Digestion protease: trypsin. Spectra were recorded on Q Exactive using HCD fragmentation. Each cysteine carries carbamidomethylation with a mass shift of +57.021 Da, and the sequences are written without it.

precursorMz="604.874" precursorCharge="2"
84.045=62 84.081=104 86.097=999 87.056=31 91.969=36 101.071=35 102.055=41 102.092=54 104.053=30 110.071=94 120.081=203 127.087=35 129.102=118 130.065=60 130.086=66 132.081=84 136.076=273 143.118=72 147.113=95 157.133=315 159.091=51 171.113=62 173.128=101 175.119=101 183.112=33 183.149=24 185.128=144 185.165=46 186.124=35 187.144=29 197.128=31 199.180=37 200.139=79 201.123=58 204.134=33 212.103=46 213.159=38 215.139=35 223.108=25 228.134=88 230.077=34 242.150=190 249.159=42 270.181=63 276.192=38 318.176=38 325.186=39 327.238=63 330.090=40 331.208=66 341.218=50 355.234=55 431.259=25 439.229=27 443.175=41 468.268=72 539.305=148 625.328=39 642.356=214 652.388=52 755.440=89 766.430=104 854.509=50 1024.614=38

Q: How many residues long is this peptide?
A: The peptide is 12 residues long.

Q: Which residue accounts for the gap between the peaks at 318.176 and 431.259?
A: The peaks are 113.083 apart, matching leucine or isoleucine (L/I) with residue mass 113.084.

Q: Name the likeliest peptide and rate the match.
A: AIGLVLPNLNGK [0.99]

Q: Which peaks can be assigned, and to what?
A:
- imm. K-NH3, 84.08
- imm. L/I, 86.10
- imm. N, 87.06
- y1-H2O, 129.10
- y1-NH3, 130.09
- int(IG-CO), 143.12
- y1, 147.11
- a2, 157.13
- int(IG), 171.11
- b2, 185.13
- int(LV-CO), 185.17
- y2-H2O, 186.12
- int(NL-CO), 200.14
- y2, 204.13
- int(PN), 212.10
- int(LV), 213.16
- int(NL), 228.13
- b3, 242.15
- int(GLV), 270.18
- y3, 318.18
- int(LPN), 325.19
- a4, 327.24
- b4, 355.23
- y4, 431.26
- int(PNLN), 439.23
- y6-NH3, 625.33
- y6, 642.36
- y7, 755.44
- y8, 854.51
- y10, 1024.61